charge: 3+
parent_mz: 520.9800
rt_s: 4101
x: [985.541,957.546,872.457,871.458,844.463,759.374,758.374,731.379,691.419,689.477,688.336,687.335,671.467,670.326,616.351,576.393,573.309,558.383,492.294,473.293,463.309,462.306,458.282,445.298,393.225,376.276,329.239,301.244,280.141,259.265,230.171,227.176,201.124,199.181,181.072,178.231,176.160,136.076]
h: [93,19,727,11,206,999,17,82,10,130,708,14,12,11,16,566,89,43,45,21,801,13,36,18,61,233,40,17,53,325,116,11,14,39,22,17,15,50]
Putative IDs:
#1 (+229.16)-VEDDALILSK(+229.16) (prob. 99%)
Modifications: a TMT 6/10/11-plex tag on the N-terminus and a TMT 6/10/11-plex tag on K10 | Chemical formula: C64[13C]8H123N13[15N]2O22 | Monoisotopic mass: 1559.9176 Da | Error: +0.4 ppm | Bonds covered: 9 of 9 | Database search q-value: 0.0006 | From protein: Small ribosomal subunit protein bS1 homolog (ypfD, P38494) | Organism: Bacillus subtilis | Observed mass: 1559.918 Da | Residues whose order the peaks leave open: none
What each peak is: 759.374 is b5; 463.309 is y2; 872.457 is b6; 688.336 is b4; 576.393 is y3; 376.276 is y1; 844.463 is a6; 689.477 is y4; 230.171 is whole tag; 985.541 is b7; 573.309 is b3; 731.379 is a5; 558.383 is y3-H2O; 329.239 is b1; 199.181 is LI-CO internal; 458.282 is b2; 957.546 is a7; 445.298 is y2-H2O; 301.244 is a1; 201.124 is LS internal; 671.467 is y4-H2O; 227.176 is LI internal; 670.326 is b4-H2O

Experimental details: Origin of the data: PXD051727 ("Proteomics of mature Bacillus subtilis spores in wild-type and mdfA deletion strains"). Taxon: Bacillus subtilis PY79. Experimental condition: strain: PY79; material: mature spores; extract: high pH reversed-phase peptide fraction; fraction: 2. The proteins were cleaved with trypsin. The instrument in this experiment was Orbitrap Fusion.